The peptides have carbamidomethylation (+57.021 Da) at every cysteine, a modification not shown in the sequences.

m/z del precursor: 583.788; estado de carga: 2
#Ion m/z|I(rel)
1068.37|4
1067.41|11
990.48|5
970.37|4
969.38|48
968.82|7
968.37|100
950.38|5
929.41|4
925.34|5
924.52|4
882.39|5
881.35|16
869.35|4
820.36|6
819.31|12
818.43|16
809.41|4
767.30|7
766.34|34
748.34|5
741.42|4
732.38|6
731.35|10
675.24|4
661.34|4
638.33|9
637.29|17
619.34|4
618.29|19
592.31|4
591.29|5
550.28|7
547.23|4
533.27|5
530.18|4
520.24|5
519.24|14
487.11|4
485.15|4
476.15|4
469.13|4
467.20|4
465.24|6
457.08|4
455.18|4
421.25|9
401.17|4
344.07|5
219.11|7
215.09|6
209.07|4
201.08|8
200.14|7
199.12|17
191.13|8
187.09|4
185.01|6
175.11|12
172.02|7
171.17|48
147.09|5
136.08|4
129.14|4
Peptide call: VVSDESEFVR, firm, 99%
Mods: none
Theoretical neutral mass: 1165.5615 Da
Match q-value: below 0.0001
Organism: Trichodesmium erythraeum
Marked peaks: a2 171.17, y1 175.11, b2 199.12, b4 401.17, y3 421.25, b5 530.18, y4-NH3 533.27, y4 550.28, y5 637.29, y5 13C 638.33, y6-H2O 748.34, y6 766.34, y6 13C 767.30, y7 881.35, y7 13C 882.39, y8-H2O 950.38, y8 968.37, y9 1067.41, y9 13C 1068.37

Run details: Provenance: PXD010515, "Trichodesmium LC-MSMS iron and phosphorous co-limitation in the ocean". The sample was sourced from Trichodesmium erythraeum IMS101. Sample conditions: strain: IMS101. Protein cleavage by trypsin. Measured on Orbitrap Fusion. Expect fragment mass errors of up to 0.5 m/z.